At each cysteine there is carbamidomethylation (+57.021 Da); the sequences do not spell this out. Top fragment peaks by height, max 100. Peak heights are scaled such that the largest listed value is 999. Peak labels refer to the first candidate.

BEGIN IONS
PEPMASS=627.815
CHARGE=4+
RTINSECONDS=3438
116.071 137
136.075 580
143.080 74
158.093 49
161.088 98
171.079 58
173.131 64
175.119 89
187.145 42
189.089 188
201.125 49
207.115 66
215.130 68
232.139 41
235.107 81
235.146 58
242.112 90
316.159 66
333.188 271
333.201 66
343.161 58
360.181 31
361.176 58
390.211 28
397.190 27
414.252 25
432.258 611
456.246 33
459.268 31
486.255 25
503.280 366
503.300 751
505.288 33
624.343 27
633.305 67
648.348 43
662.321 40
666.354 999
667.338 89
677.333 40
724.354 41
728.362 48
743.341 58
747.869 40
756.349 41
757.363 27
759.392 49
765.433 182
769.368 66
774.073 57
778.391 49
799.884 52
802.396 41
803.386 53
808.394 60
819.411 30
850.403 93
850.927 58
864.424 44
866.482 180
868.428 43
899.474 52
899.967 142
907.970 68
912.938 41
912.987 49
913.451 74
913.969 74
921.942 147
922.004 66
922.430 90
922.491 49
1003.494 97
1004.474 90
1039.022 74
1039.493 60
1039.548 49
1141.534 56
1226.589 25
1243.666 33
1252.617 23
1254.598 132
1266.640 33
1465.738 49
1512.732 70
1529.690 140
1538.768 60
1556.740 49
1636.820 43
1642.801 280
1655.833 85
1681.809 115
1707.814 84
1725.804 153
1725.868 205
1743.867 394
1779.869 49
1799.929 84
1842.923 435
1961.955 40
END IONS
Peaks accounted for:
- y1 +R, 175.119
- y2 +G, 232.139
- y3 +T, 333.188
- y4 +V, 432.258
- y5 +A, 503.300
- y6 +Y, 666.354
- y7 +V, 765.433
- y8 +T, 866.482
- y11 +YTI, 1243.666
- y22+++, 774.073
- b2 +ST, 189.089
- b4 +AT, 361.176
- b13++, 633.305
- b15 +YT, 1529.690
- b16 +I, 1642.801
- b17 +T, 1743.867
- b18 +V, 1842.923
- b19++ +Y, 1003.494
- b20++ +A, 1039.022
- y1-NH3, 158.093
- y3-NH3, 316.159
- y4-H2O, 414.252
- y6-H2O, 648.348
- b2-H2O, 171.079
- b3-H2O, 242.112
- b4-H2O, 343.161
- b5-H2O, 456.246
- b15-H2O++, 756.349
- b17-H2O, 1725.868
- b18-NH3++, 913.451
- int IS-CO, 173.131
- int IS, 201.125
- int YA-CO, 207.115
- int YA, 235.107
- immonium Y, 136.075
Sequence: STATISGLKPGVDYTITVYAVTGR with a calcium ion in place of two protons (+37.947 Da) (unlocalised) 90%
Precursor neutral mass: 2507.231 Da

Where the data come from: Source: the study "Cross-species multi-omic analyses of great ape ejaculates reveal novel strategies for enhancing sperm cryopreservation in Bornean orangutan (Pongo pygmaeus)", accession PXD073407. Organisms in this study: Pan troglodytes and Pongo pygmaeus. Protease used: trypsin. Measured on Orbitrap Fusion.